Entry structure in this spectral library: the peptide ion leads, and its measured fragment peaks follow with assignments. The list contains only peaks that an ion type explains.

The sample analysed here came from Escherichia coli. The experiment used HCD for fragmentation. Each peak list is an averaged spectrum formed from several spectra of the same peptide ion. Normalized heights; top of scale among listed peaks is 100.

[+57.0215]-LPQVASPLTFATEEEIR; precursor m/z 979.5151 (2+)
1. 143.119; 54 (a_1+)
2. 175.120; 10 (y_1+)
3. 198.125; 9 (PQ-CO internal)
4. 200.141; 5 (QV-CO internal)
5. 226.120; 64 (PQ internal)
6. 228.136; 4 (QV internal)
7. 240.173; 12 (a_2+)
8. 268.167; 11 (b_2+)
9. 288.206; 13 (y_2+)
10. 299.174; 4 (QVA internal)
11. 325.190; 40 (PQV internal)
12. 368.236; 4 (a_3+)
13. 379.202; 5 (b_3-NH3+)
14. 396.228; 66 (b_3+)
15. 417.247; 5 (y_3+)
16. 467.303; 14 (a_4+)
17. 478.268; 6 (b_4-NH3+)
18. 483.261; 15 (PQVAS internal)
19. 495.297; 42 (b_4+)
20. 546.292; 8 (y_4+)
21. 549.308; 6 (b_5-NH3+)
22. 566.334; 28 (b_5+)
23. 635.357; 9 (b_6-H2O+)
24. 636.352; 4 (b_6-H2O+ M+1)
25. 653.365; 15 (b_6+)
26. 675.332; 4 (y_5+)
27. 776.385; 8 (y_6+)
28. 847.422; 13 (y_7+)
29. 894.466; 7 (y_16++)
30. 994.493; 15 (y_8+)
31. 1095.541; 14 (y_9+)
32. 1208.618; 5 (y_10+)
33. 1305.680; 100 (y_11+)
34. 1392.711; 65 (y_12+)
35. 1445.737; 4 (y_13-H2O+)
36. 1463.750; 63 (y_13+)
37. 1562.818; 30 (y_14+)
38. 1673.851; 5 (y_15-NH3+)
39. 1690.877; 11 (y_15+)
40. 1787.935; 10 (y_16+)
ID confidence: 0.99

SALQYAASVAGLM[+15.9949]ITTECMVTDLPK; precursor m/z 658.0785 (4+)
1. 244.165; 78 (y_2+)
2. 272.160; 28 (b_3+)
3. 326.170; 27 (DLP internal)
4. 341.217; 35 (VAGL internal)
5. 357.249; 29 (y_3+)
6. 400.220; 26 (b_4+)
7. 472.276; 27 (y_4+)
8. 573.320; 25 (y_5+)
9. 616.305; 24 (b_6-H2O+)
10. 617.303; 24 (b_6-NH3+)
11. 687.333; 32 (b_7-H2O+)
12. 803.441; 33 (y_7+)
13. 906.447; 75 (y_8+)
14. 1019.503; 34 (b_11+)
15. 1035.495; 77 (y_9+)
16. 1132.589; 31 (b_12+)
17. 1133.608; 36 (b_12+ M+1)
18. 1136.541; 82 (y_10+)
19. 1237.577; 100 (y_11+)
20. 1374.692; 25 (b_14-H2O+)
ID confidence: 0.99

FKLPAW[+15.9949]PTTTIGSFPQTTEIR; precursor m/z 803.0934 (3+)
1. 169.097; 3 (PA internal)
2. 171.113; 4 (IG internal)
3. 175.119; 8 (y_1+)
4. 187.143; 4 (TI-CO internal)
5. 215.139; 3 (TI internal)
6. 226.118; 7 (PQ internal)
7. 276.170; 10 (b_2+)
8. 288.203; 9 (y_2+)
9. 389.254; 7 (b_3+)
10. 413.724; 4 (y_7-H2O++)
11. 414.218; 4 (y_7-NH3++)
12. 422.729; 34 (y_7++)
13. 484.259; 4 (LPAW[+15.9949] internal)
14. 496.268; 6 (y_8++)
15. 518.296; 4 (y_4+)
16. 557.344; 3 (b_5+)
17. 571.306; 3 (b_10-H2O++)
18. 619.341; 16 (y_5+)
19. 730.378; 4 (y_6-NH3+)
20. 747.400; 10 (y_6+)
21. 759.417; 10 (b_6+)
22. 827.428; 4 (y_7-NH3+)
23. 844.451; 100 (y_7+)
24. 916.961; 4 (y_16-H2O++)
25. 991.517; 10 (y_8+)
26. 1058.561; 3 (b_9+)
27. 1078.546; 11 (y_9+)
28. 1117.566; 3 (y_10-H2O+)
29. 1135.573; 38 (y_10+)
30. 1141.603; 5 (b_10-H2O+)
31. 1159.612; 6 (b_10+)
32. 1248.660; 7 (y_11+)
33. 1349.709; 3 (y_12+)
34. 1398.741; 4 (b_13-H2O+)
35. 1416.749; 4 (b_13+)
36. 1563.821; 3 (b_14+)
ID confidence: 0.98